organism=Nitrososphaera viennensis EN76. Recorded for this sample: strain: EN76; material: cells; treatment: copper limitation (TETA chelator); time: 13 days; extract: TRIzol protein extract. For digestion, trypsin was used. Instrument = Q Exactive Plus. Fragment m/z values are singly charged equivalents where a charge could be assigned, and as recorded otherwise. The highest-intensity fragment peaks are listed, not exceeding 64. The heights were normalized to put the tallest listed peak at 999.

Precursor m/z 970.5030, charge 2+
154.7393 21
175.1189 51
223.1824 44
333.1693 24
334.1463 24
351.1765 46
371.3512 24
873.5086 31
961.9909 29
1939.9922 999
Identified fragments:
y1 +R 175.1189
b3 +NVH 351.1765
b3-18 333.1693
b3-17 334.1463
p-17^2 961.9909
p 1939.9922
Assignment: NVHPTVIIEGYDRAAER
Confidence: toss-up, 60%
Neutral mass: 1938.991 Da